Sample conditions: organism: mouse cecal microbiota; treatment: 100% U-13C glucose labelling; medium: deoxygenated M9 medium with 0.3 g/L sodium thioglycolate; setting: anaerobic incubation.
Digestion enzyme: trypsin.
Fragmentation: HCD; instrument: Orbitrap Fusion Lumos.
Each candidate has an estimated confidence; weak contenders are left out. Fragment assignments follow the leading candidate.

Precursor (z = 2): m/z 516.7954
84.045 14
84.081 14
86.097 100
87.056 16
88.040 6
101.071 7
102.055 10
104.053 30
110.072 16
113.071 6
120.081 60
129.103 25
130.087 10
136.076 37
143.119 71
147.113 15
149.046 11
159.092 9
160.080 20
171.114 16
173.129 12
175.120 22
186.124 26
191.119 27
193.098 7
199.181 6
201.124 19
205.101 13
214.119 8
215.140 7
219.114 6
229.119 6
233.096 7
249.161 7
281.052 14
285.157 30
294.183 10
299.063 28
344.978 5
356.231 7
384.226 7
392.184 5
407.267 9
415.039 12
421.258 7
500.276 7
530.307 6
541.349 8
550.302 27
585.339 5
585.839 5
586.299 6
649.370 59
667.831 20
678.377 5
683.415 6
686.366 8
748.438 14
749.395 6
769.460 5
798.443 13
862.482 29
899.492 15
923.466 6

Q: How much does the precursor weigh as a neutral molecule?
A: By the relation M = (m/z − 1.00728) × 2, M is 1031.576 Da.

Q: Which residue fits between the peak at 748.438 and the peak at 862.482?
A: The gap is 114.044, which matches asparagine (N), residue mass 114.043.

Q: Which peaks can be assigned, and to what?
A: 175.12: y1, 421.26: y3, 550.30: y4, 649.37: y5, 748.44: y6, 862.48: y7, 171.11: b2, 285.16: b3, 384.23: b4, 143.12: a2, 356.23: a4, 186.12: internal NV-CO, 201.12: internal VE-CO, 214.12: internal NV, 229.12: internal VE, 84.05: imm(E-H2O), 86.10: imm(L/I), 87.06: imm(N), 102.06: imm(E), 120.08: imm(F)

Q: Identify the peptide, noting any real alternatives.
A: GINVVEVFR
Probability: 99%
Could also be: none

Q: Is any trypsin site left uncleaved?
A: None were missed.